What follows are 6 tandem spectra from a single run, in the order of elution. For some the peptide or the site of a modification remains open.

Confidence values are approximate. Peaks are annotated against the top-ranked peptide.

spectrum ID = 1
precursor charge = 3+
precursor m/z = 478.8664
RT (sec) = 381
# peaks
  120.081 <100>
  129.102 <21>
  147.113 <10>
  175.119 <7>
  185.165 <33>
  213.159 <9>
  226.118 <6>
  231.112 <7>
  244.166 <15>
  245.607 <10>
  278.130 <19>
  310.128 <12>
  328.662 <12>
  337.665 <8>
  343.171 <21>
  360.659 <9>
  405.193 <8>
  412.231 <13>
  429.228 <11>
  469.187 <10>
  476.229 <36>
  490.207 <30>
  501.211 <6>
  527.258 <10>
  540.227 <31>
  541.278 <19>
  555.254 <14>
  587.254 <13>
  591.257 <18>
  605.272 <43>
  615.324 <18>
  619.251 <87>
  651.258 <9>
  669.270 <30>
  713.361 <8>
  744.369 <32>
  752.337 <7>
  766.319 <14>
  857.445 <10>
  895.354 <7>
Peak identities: {"120.081": "immonium F", "175.119": "y1", "245.607": "b4++", "310.128": "b5++", "343.171": "b3", "469.187": "y3", "490.207": "b4", "540.227": "y4", "555.254": "b5-CH4SO", "591.257": "a5", "619.251": "b5", "651.258": "y5-H2O", "669.270": "y5", "766.319": "b6", "895.354": "b7"}
Candidate: RGEM[Oxidation]EFEAMM[Dioxidation]R 45% or RGEM[Oxidation]EFEAM[Dioxidation]MR 45%
Too few site-determining ions to place the modification firmly.

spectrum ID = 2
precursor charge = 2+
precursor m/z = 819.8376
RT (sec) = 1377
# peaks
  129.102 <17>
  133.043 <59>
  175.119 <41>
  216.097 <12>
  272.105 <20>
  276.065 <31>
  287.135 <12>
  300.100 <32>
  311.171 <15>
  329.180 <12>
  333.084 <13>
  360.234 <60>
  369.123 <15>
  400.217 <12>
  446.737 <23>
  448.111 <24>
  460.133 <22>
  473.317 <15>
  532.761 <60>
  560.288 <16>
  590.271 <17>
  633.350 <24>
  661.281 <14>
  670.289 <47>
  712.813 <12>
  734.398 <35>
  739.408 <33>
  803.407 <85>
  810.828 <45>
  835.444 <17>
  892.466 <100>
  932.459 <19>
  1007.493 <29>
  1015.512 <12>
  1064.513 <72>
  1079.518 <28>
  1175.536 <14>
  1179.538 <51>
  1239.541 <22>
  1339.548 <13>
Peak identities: {"133.043": "immonium C(cam)", "175.119": "y1", "272.105": "a3", "276.065": "internal C[Carbamidomethyl]D", "300.100": "b3", "333.084": "internal C[Carbamidomethyl]DG", "360.234": "y3", "446.737": "y8++", "448.111": "internal C[Carbamidomethyl]DGD", "460.133": "b4", "473.317": "y4", "532.761": "y10++", "590.271": "y11++", "633.350": "y5", "661.281": "y12-H2O++", "670.289": "y12++", "734.398": "y6", "810.828": "p-H2O++", "835.444": "y7", "892.466": "y8", "1007.493": "y9", "1064.513": "y10", "1179.538": "y11"}
Candidate: C[Pyro-carbamidomethyl]GVC[Carbamidomethyl]DGDGTTC[Carbamidomethyl]IGKR 70%

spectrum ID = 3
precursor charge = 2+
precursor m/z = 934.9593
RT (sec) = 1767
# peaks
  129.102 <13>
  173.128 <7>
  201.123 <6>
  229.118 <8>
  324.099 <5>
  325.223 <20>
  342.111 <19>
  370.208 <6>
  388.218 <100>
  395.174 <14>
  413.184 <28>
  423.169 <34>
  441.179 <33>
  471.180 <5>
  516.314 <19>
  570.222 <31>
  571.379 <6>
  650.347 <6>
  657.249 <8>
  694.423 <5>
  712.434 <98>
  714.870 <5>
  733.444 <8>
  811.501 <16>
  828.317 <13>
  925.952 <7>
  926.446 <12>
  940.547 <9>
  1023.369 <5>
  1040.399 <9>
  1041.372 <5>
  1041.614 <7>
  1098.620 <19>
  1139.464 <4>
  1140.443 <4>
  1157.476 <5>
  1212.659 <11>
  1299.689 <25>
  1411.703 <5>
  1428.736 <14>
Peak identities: {"129.102": "y1-H2O", "173.128": "internal TV-CO", "201.123": "internal TV", "229.118": "internal VE", "324.099": "b3-H2O", "325.223": "internal PVK", "342.111": "b3", "370.208": "y4-H2O", "388.218": "y4", "413.184": "a4", "423.169": "b4-H2O", "441.179": "b4", "516.314": "y5", "570.222": "b5", "650.347": "y13++", "657.249": "b6", "694.423": "y7-H2O", "712.434": "y7", "714.870": "y14++", "811.501": "y8", "828.317": "b8", "925.952": "p-H2O++", "926.446": "p-NH3++", "940.547": "y9", "1040.399": "b10-H2O", "1041.372": "b10-NH3", "1098.620": "y11", "1139.464": "b11-H2O", "1140.443": "b11-NH3", "1157.476": "b11", "1212.659": "y12", "1299.689": "y13", "1411.703": "y14-NH3", "1428.736": "y14"}
Candidate: C[Pyro-carbamidomethyl]PTVESNGTEVPVKPGSK 70%

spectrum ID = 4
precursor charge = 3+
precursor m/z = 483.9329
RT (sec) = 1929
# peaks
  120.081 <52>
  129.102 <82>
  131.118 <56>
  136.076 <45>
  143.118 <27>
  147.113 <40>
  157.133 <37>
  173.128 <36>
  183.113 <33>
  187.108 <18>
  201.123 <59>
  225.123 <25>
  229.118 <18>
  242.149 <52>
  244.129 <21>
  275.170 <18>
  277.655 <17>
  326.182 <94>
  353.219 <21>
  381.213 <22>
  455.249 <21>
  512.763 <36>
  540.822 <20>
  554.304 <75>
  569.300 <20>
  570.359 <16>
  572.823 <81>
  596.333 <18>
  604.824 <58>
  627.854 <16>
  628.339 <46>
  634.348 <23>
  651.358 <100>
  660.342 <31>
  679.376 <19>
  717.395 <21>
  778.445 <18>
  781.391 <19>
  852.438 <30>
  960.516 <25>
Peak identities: {"201.123": "a2", "229.118": "b2", "277.655": "y5++", "326.182": "y6++", "381.213": "b4-H2O", "554.304": "y5", "651.358": "y6", "852.438": "y8"}
Candidate: EVGLVVSNPPNAPR at M+1 70%

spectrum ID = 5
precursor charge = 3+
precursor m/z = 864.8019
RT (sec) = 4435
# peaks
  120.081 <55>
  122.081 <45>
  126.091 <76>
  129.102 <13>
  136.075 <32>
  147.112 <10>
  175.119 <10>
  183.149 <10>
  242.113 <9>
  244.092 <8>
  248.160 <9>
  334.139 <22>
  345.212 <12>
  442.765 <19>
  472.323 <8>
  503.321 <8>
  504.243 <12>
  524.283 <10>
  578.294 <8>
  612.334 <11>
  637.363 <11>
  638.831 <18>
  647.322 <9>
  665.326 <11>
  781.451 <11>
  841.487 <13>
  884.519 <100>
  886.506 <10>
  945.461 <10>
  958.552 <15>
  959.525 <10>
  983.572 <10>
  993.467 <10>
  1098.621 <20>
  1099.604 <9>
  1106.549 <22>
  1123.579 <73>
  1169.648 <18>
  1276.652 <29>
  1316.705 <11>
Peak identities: {"120.081": "immonium F", "129.102": "y1-H2O", "136.075": "immonium Y", "147.112": "y1", "248.160": "y2", "334.139": "internal FAD", "442.765": "y9++", "503.321": "y5", "524.283": "internal PNGIAA", "578.294": "b5", "884.519": "y9", "983.572": "y10", "1098.621": "y11", "1169.648": "y12", "1316.705": "y13"}
Candidate: FPGYLAPSSNLKFADVPNGIAAITK at M+1 75% or FPGYLAPSSN[Deamidated]LKFADVPNGIAAITK 15%
Deamidation and a 13C precursor both add about 1 Da.

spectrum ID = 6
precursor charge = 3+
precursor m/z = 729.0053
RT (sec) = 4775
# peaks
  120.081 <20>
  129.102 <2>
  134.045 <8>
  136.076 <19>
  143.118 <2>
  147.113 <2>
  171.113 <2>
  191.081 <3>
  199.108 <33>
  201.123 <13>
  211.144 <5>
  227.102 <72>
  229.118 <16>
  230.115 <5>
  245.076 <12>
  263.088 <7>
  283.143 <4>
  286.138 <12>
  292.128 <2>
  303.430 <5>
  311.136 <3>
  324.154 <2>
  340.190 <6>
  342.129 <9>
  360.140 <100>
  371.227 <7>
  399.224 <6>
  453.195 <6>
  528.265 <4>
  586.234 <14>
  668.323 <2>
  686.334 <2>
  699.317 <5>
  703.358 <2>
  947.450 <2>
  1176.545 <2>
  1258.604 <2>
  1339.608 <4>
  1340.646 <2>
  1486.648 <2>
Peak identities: {"120.081": "immonium F", "134.045": "y1", "136.076": "immonium Y", "143.118": "internal GI-CO", "171.113": "internal GI", "199.108": "internal PE-CO", "201.123": "a2", "211.144": "internal LP", "227.102": "internal PE", "229.118": "b2", "230.115": "internal TQ", "245.076": "y2-H2O", "263.088": "y2", "283.143": "internal YF-CO", "286.138": "b3", "292.128": "internal TW[Trp->Kynurenin]", "311.136": "internal YF", "324.154": "internal PEP", "342.129": "y3-H2O", "360.140": "y3", "371.227": "a4", "399.224": "b4", "453.195": "internal PEPE", "528.265": "b5", "586.234": "y5", "668.323": "b7-H2O", "686.334": "b7", "699.317": "y6", "947.450": "b9", "1176.545": "b11", "1339.608": "b12"}
Candidate: VEGIEGTW[Trp->Kynurenin]ATQYFLPEPED 85%
Calculated mass: 2183.9899 Da

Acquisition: The proteins underwent trypsin digestion. Fragmentation used: HCD.